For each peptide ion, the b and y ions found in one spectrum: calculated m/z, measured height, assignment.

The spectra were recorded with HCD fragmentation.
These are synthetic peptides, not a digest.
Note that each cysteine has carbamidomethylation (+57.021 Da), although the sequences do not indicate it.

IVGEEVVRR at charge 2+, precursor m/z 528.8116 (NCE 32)
{175.119, 100} [y1]
{658.399, 28} [y5]
{787.442, 29} [y6]
{882.504, 29} [b8]

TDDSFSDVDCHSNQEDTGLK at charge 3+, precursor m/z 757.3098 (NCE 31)
{147.113, 16} [y1]
{217.082, 69} [b2]
{260.197, 6} [y2]
{317.218, 14} [y3]
{332.109, 39} [b3]
{418.266, 42} [y4]
{419.141, 23} [b4]
{533.293, 10} [y5]
{564.768, 7} [y10^2+]
{566.209, 5} [b5]
{644.783, 27} [y11^2+]
{662.336, 7} [y6]
{702.296, 20} [y12^2+]
{751.831, 26} [y13^2+]
{790.394, 6} [y7]
{809.344, 27} [y14^2+]
{852.860, 100} [y15^2+]
{904.437, 13} [y8]
{926.394, 46} [y16^2+]
{969.910, 32} [y17^2+]
{991.469, 31} [y9]
{1027.424, 45} [y18^2+]
{1084.937, 13} [y19^2+]
{1128.528, 14} [y10]
{1288.559, 9} [y11]
{1403.586, 6} [y12]
{1502.654, 1} [y13]
{1617.681, 1} [y14]

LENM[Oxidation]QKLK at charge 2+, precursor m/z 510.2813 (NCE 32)
{147.113, 100} [y1]
{243.134, 49} [b2]
{260.197, 19} [y2]
{389.218, 34} [y6^2+]
{453.739, 30} [y7^2+]
{777.429, 67} [y6]
{906.471, 31} [y7]

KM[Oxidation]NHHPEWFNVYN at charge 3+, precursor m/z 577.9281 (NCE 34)
{133.061, 100} [y1]
{296.124, 23} [y2]
{445.701, 10} [b7^2+]
{527.240, 5} [b4]
{538.740, 15} [b8^2+]
{612.274, 28} [b9^2+]
{656.304, 3} [y5]
{664.298, 22} [b5]
{669.296, 85} [b10^2+]
{718.830, 28} [b11^2+]
{890.394, 6} [b7]

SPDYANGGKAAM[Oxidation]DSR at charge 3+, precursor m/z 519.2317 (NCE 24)
{185.092, 22} [b2]
{262.151, 33} [y2]
{300.119, 20} [b3]
{333.647, 1} [y6^2+]
{377.178, 2} [y3]
{454.716, 10} [y9^2+]
{463.182, 9} [b4]
{481.222, 2} [b10^2+]
{511.738, 26} [y10^2+]
{524.213, 4} [y4]
{534.219, 6} [b5]
{547.256, 51} [y11^2+]
{590.259, 2} [b12^2+]
{595.250, 5} [y5]
{628.788, 45} [y12^2+]
{647.772, 17} [b13^2+]
{648.262, 14} [b6]
{666.288, 11} [y6]
{686.302, 100} [y13^2+]
{691.288, 2} [b14^2+]
{734.828, 9} [y14^2+]

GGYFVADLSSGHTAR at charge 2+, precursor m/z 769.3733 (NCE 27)
{175.119, 5} [y1]
{246.156, 4} [y2]
{278.114, 43} [b3]
{347.204, 7} [y3]
{414.720, 2} [y8^2+]
{425.182, 37} [b4]
{472.233, 2} [y9^2+]
{484.263, 4} [y4]
{507.752, 10} [y10^2+]
{524.250, 16} [b5]
{541.284, 10} [y5]
{557.286, 16} [y11^2+]
{595.287, 6} [b6]
{596.275, 1} [b12^2+]
{628.316, 19} [y6]
{630.820, 18} [y12^2+]
{682.318, 1} [b14^2+]
{710.314, 5} [b7]
{712.352, 5} [y13^2+]
{715.348, 44} [y7]
{740.863, 1} [y14^2+]
{823.398, 3} [b8]
{828.432, 29} [y8]
{910.430, 2} [b9]
{943.459, 49} [y9]
{997.463, 2} [b10]
{1014.496, 100} [y10]
{1113.565, 34} [y11]
{1191.543, 2} [b12]
{1260.633, 6} [y12]
{1292.591, 1} [b13]
{1363.628, 1} [b14]

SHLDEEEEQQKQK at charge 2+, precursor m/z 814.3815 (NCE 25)
{225.098, 100} [b2]
{275.171, 31} [y2]
{338.182, 60} [b3]
{453.209, 36} [b4]
{582.252, 26} [b5]
{702.336, 38} [y11^2+]
{741.329, 65} [b12^2+]
{770.866, 30} [y12^2+]
{917.469, 24} [y7]
{969.380, 22} [b8]
{1097.438, 27} [b9]
{1225.497, 36} [b10]
{1290.581, 49} [y10]
{1353.592, 45} [b11]
{1403.665, 60} [y11]

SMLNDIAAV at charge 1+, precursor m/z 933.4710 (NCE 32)
{118.086, 1} [y1]
{189.123, 6} [y2]
{219.080, 68} [b2]
{260.160, 4} [y3]
{332.164, 43} [b3]
{373.245, 2} [y4]
{446.207, 16} [b4]
{561.234, 100} [b5]
{674.318, 17} [b6]
{745.355, 15} [b7]
{816.392, 7} [b8]

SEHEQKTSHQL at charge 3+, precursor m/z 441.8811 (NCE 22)
{132.102, 17} [y1]
{217.082, 25} [b2]
{260.160, 26} [y2]
{421.230, 30} [y7^2+]
{532.741, 61} [b9^2+]
{554.281, 100} [y9^2+]
{585.299, 19} [y5]
{596.771, 19} [b10^2+]
{618.802, 17} [y10^2+]

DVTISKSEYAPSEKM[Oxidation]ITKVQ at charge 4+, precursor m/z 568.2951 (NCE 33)
{147.076, 100} [y1]
{215.103, 34} [b2]
{246.145, 18} [y2]
{316.150, 8} [b3]
{374.240, 6} [y3]
{392.881, 10} [y10^3+]
{432.255, 3} [y7^2+]
{475.287, 10} [y4]
{540.292, 7} [y9^2+]
{585.638, 3} [y15^3+]
{588.372, 4} [y5]
{588.818, 38} [y10^2+]
{614.649, 16} [y16^3+]
{624.337, 7} [y11^2+]
{652.343, 11} [y17^3+]
{675.678, 5} [b18^3+]
{686.026, 33} [y18^3+]
{705.869, 6} [y12^2+]
{735.407, 10} [y6]
{770.390, 4} [y13^2+]
{813.906, 14} [y14^2+]
{877.953, 4} [y15^2+]
{921.469, 12} [y16^2+]
{1176.629, 4} [y10]